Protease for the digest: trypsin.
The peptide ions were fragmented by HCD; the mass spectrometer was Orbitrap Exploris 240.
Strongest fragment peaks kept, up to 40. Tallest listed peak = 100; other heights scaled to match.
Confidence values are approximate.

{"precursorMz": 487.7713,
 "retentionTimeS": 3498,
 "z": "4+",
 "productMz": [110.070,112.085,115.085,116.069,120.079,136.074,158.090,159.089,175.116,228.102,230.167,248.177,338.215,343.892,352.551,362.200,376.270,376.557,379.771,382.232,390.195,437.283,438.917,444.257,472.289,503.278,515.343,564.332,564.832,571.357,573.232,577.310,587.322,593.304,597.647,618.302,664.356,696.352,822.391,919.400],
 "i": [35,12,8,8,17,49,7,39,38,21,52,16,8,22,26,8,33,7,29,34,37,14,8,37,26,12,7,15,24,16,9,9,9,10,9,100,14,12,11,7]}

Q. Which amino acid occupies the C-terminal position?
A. The residue is arginine (R).

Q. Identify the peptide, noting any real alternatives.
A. [+229.1629]-C[+57.0215]LDWN[+0.9840]RDILK[+229.1629]R [85%] or [+229.1629]-C[+57.0215]LDWNRDILK[+229.1629]R picked at isotope +1 [10%]

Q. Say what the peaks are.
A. immonium R-NH3 (112.085), y1-NH3 (158.090), immonium W (159.089), y1 (175.116), intact tag (230.167), y6^3 (343.892), a1 (362.200), y4^2 (379.771), y7^3 (382.232), b1 (390.195), y5^2 (437.283), y8^3 (444.257), b2 (503.278), y7-NH3^2 (564.332), int DWN[+0.9840]R (573.232), b3 (618.302), b5 (919.400)

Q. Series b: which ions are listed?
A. b1, b2, b3 and b5.

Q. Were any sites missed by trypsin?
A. Count: 2. Location: after R6 and K10.

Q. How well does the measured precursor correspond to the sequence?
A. The expected m/z is 487.7764, making the error -10.5 ppm.